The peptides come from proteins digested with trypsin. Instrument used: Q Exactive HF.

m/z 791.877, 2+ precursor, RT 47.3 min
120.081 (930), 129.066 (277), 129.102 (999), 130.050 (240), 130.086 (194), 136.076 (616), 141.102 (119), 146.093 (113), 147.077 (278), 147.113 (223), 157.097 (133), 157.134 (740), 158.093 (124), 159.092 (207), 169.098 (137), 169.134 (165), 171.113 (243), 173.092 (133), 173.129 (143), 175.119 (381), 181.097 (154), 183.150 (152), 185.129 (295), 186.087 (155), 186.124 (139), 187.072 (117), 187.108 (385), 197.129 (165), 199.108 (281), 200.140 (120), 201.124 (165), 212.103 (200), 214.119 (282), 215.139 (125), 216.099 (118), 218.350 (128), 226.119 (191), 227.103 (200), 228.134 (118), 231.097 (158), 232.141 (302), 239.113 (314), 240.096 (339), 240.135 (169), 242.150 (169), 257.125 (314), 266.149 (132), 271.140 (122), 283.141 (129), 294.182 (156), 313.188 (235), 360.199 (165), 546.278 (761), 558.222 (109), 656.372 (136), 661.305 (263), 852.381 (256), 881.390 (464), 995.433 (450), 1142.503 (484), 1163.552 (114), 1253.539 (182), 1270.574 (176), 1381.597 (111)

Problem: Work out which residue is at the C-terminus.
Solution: Arginine, i.e. R.

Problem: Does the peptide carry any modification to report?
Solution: None.

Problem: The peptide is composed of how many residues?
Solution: 13 residues long.

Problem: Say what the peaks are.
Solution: y1 (175.119) | y2 (232.141) | y3 (360.199) | y4 (546.278) | y5 (661.305) | y7 (881.390) | y8 (995.433) | y9 (1142.503) | b2 (185.129) | b3 (313.188) | y1-NH3 (158.093) | y10-NH3 (1253.539) | y11-NH3 (1381.597) | a2 (157.134) | internal-QG (186.087) | internal-IQ (242.150) | internal-QQ (257.125) | immonium F (120.081) | immonium Y (136.076) | immonium W (159.092)

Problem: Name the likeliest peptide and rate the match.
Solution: AIQQFNGYDWQGR
Estimated confidence: high

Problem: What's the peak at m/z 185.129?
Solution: The identity of the m/z 185.129 peak is b2: the first 2 residues (AI), charge 1+.

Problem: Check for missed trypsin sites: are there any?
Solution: None.